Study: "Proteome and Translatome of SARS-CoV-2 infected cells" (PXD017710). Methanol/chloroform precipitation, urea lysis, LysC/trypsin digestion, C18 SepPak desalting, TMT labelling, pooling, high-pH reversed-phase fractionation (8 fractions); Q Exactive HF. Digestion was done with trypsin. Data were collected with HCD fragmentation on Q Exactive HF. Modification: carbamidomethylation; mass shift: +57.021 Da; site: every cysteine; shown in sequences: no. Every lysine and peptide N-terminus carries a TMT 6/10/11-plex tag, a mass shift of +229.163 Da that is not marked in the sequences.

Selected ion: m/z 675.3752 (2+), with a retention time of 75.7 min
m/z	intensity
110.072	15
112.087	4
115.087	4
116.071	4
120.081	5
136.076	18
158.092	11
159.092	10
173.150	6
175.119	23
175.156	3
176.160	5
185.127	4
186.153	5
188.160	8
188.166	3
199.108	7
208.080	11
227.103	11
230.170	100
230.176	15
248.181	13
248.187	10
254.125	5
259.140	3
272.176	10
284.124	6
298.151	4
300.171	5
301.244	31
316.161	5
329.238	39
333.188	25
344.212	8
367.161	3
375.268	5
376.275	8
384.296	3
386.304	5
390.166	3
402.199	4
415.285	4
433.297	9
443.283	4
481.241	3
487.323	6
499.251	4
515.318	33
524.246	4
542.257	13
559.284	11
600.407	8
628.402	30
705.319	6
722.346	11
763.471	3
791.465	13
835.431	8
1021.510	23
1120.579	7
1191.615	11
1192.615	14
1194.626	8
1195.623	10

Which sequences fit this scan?
VWIYPEGTR
Match probability: 99%

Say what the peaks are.
175.12 y1 | 333.19 y3 | 559.28 y5 | 722.35 y6 | 835.43 y7 | 1021.51 y8 | 329.24 b1 | 515.32 b2 | 628.40 b3 | 791.47 b4 | 158.09 y1-NH3 | 259.14 y2-NH3 | 316.16 y3-NH3 | 542.26 y5-NH3 | 705.32 y6-NH3 | 301.24 a1 | 487.32 a2 | 600.41 a3 | 763.47 a4 | 199.11 int. PE-CO | 227.10 int. PE | 272.18 int. WI-CO | 284.12 int. PEG | 300.17 int. WI | 390.17 int. YPE | 112.09 Imm-R-NH3 | 136.08 Imm-Y | 159.09 Imm-W | 230.17 intact tag